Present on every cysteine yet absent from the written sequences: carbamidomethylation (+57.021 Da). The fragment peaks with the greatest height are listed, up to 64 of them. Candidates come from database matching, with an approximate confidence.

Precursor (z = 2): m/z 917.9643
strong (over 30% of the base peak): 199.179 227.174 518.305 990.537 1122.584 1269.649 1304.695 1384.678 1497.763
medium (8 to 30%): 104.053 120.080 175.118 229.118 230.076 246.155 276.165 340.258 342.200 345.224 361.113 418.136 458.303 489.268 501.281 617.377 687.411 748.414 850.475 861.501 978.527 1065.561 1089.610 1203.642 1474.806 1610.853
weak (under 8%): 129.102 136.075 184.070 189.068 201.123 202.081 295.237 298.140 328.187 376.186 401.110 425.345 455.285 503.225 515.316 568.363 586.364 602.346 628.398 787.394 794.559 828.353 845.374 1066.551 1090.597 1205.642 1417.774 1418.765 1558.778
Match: NDMGLTNVEIMVPFVR - 99%
Elemental formula: C80H131N21O24S2
Theoretical neutral mass: 1833.9117 Da
Mass error: +1.3 ppm
Bond coverage: 12 of 15
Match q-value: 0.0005
Measured neutral mass: 1833.914 Da
Assigned peaks: 104.05 (immonium M); 120.08 (immonium F); 175.12 (y(1)); 202.08 (a(2)); 230.08 (b(2)); 342.20 (int VEI); 361.11 (b(3)); 401.11 (b(4)-NH3); 418.14 (b(4)); 501.28 (y(4)-NH3); 518.31 (y(4)); 617.38 (y(5)); 748.41 (y(6)); 828.35 (b(8)-NH3); 845.37 (b(8)); 861.50 (y(7)); 990.54 (y(8)); 1089.61 (y(9)); 1203.64 (y(10)); 1304.70 (y(11)); 1417.77 (y(12)); 1474.81 (y(13))

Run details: Proteins were cut into peptides with trypsin. Spectra were acquired on Q Exactive HF-X.